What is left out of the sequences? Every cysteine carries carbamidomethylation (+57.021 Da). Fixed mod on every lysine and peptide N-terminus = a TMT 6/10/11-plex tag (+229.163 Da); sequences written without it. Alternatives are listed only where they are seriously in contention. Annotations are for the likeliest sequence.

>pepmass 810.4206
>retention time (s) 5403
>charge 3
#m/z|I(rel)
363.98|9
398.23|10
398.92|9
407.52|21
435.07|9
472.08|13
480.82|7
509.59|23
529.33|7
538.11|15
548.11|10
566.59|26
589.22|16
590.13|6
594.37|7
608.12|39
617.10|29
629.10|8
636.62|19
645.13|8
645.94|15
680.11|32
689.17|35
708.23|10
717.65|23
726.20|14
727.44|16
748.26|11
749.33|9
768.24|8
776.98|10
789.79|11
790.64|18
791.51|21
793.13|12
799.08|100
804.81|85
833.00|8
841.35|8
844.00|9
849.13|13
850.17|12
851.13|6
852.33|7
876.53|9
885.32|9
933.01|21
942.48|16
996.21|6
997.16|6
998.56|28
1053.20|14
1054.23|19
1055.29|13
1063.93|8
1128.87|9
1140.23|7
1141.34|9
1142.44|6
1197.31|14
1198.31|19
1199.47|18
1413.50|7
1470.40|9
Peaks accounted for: 435.07 -> y3 +MER, 548.11 -> y4 +L, 748.26 -> y6 +SL, 849.13 -> y7 +T, 996.21 -> y8 +F, 1053.20 -> y9 +G, 1140.23 -> y10 +S, 1197.31 -> y11 +G, 852.33 -> y17^2, 589.22 -> b3 +LVF, 726.20 -> b4 +H, 480.82 -> b6^2 +SF, 617.10 -> b10^2, 645.13 -> b11^2 +G, 689.17 -> b12^2 +S, 717.65 -> b13^2 +G, 790.64 -> b14^2 +F, 841.35 -> b15^2 +T, 885.32 -> b16^2 +S, 1063.93 -> b19^2 +LLM, 680.11 -> b12-H2O^2 or b12-NH3^2, 708.23 -> b4-H2O or b13-H2O^2
Interpretation: LVFHSFGGGTGSGFTSLLMER
Confidence: 99%
Modified residues: only the fixed ones; Formula: C107[13C]4H170N27[15N]O31S; Calculated monoisotopic mass: 2428.2412 Da; Mass error: -0.5 ppm; Share of listed intensity explained: 30%; Termini: one end was not made by the enzyme; Order not fixed by the main ion series: L1-F3, S5-F6, G7-T10, E20-R21

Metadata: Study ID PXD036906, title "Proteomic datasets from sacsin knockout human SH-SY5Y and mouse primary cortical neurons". Species: Mus musculus. Protein digestion was performed with trypsin. Note that fragmentation was by CID. Expect fragment mass errors of up to 0.5 m/z.